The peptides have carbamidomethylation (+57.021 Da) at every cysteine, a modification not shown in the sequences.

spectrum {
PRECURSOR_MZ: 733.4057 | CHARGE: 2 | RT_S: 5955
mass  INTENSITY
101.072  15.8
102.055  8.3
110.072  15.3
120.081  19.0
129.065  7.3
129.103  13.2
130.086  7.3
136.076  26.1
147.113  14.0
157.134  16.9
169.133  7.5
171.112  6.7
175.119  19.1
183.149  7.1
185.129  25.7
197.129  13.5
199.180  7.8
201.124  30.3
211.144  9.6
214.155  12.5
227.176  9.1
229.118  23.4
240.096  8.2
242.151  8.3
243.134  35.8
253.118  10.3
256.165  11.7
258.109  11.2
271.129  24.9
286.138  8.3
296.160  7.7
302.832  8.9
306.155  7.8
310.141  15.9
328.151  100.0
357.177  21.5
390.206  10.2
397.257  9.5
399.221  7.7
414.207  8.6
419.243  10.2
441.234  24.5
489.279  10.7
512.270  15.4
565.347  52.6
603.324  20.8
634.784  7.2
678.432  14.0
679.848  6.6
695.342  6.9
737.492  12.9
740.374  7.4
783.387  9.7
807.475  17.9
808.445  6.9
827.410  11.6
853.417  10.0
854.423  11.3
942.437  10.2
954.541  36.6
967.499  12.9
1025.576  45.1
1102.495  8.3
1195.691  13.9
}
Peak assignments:
mz,ion
102.055,imm(E)
110.072,imm(H)
120.081,imm(F)
129.103,y1-18
130.086,y1-17
147.113,y1
157.134,int(LA-28)
171.112,int(LG)
183.149,int(IP-28)
185.129,int(LA)
211.144,int(IP)
242.151,int(GLA)
243.134,a2
253.118,b2-18
271.129,b2
306.155,int(PAH)
310.141,b3-18
328.151,b3
397.257,y3
419.243,int(IPAH)
441.234,b4
512.270,b5
565.347,y5
678.432,y6
807.475,y7
954.541,y8
1025.576,y9
1195.691,y11
Candidate sequences: {"[Acetyl]-DLGLAFEIPAHIK": 0.75}

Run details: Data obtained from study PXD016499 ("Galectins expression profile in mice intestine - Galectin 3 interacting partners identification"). This one is from Mus musculus. Peptides were generated by digestion with trypsin. MS/MS fragmentation: HCD.